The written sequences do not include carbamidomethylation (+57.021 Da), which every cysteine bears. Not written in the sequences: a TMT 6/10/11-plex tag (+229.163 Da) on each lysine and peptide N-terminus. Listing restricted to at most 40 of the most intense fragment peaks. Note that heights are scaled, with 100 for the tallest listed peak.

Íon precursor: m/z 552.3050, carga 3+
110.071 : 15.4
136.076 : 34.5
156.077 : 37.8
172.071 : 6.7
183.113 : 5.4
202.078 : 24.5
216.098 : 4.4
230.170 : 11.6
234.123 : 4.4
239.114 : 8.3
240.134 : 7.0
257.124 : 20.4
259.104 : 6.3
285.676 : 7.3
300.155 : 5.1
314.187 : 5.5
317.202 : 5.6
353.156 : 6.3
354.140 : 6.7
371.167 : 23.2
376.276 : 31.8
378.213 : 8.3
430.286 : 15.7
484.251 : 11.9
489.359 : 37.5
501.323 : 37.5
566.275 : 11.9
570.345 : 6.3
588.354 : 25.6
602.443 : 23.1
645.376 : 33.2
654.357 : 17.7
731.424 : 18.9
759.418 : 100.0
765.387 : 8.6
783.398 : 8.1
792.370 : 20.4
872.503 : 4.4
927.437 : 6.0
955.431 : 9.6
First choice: SLASGNIEGLINTH
Estimated confidence: 99%
PTMs: only the fixed ones
Calculated monoisotopic mass: 1653.8889 Da
Error: +2.6 ppm
Matched intensity: 65%
Bond coverage: 12 of 13
Source protein: cytochrome-c oxidase (ccoN, A0A411DP13)
Location: 57-70
Measured neutral mass: 1653.893 Da
Peptide ends: one end was not made by the enzyme
Stretches of unproven order: G9-L10
Peak annotations:
- 110.07: H immonium
- 156.08: y1
- 172.07: int. GN
- 216.10: int. NT
- 230.17: whole tag
- 239.11: y2-H2O
- 257.12: y2
- 259.10: int. SGN
- 300.16: int. IEG
- 317.20: b1
- 353.16: y3-H2O
- 354.14: y3-NH3
- 371.17: y3
- 430.29: b2
- 484.25: y4
- 501.32: b3
- 570.35: b4-H2O
- 588.35: b4
- 645.38: b5
- 654.36: y6
- 731.42: a6
- 759.42: b6
- 765.39: y7-H2O
- 783.40: y7
- 872.50: b7

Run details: The sample analysed here came from Chryseobacterium sp. P567. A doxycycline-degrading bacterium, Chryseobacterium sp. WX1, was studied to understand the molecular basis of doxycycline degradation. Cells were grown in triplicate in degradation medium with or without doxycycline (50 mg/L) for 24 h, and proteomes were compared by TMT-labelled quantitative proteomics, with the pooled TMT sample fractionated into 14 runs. Recorded for this sample: strain: WX1; material: cells; time: 24 h; medium: doxycycline degradation medium. Cleavage enzyme: trypsin. Instrument = Orbitrap Exploris 480; fragmentation = HCD.